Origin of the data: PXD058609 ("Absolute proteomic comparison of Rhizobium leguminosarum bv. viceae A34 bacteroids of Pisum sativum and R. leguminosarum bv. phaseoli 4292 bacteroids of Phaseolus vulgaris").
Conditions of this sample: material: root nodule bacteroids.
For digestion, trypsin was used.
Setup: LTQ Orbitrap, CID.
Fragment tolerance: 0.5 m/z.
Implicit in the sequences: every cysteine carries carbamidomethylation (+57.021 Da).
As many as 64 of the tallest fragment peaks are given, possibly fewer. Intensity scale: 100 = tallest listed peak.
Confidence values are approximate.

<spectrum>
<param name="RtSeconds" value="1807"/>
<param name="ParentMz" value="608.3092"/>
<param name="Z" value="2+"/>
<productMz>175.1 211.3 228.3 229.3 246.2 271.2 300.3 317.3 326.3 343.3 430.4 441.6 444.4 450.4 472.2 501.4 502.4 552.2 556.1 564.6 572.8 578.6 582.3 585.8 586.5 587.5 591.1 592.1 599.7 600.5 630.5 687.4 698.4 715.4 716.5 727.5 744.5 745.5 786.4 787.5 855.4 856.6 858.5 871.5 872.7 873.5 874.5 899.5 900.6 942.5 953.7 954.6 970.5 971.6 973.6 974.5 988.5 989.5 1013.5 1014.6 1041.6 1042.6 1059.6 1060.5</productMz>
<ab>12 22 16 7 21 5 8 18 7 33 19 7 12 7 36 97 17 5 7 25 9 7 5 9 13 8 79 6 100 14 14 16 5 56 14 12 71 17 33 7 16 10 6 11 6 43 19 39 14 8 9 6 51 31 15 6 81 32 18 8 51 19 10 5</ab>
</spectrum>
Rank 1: ARDENEALAAR
Estimated confidence: 99%
Modifications: none; Formula: C48H82N18O19; Precursor error: +2.9 ppm; Explained intensity: 78%; Cleavages seen: 10 of 10
Ion assignments: 175.1 -> y(1), 211.3 -> b(2)-NH3, 228.3 -> b(2), 246.2 -> y(2), 300.3 -> y(3)-NH3, 317.3 -> y(3), 326.3 -> b(3)-NH3, 343.3 -> b(3), 430.4 -> y(4), 444.4 -> a(4), 450.4 -> b(8)²⁺, 472.2 -> b(4), 501.4 -> y(5), 502.4 -> y(5) M+1, 572.8 -> y(10)²⁺, 586.5 -> b(5), 599.7 -> parent-H2O²⁺, 630.5 -> y(6), 687.4 -> a(6), 698.4 -> b(6)-NH3, 715.4 -> b(6), 716.5 -> b(6) M+1, 727.5 -> y(7)-NH3, 744.5 -> y(7), 745.5 -> y(7) M+1, 786.4 -> b(7), 787.5 -> b(7) M+1, 871.5 -> a(8), 873.5 -> y(8), 874.5 -> y(8) M+1, 899.5 -> b(8), 900.6 -> b(8) M+1, 942.5 -> a(9), 970.5 -> b(9), 971.6 -> b(9) M+1, 988.5 -> y(9), 989.5 -> y(9) M+1, 1041.6 -> b(10), 1042.6 -> b(10) M+1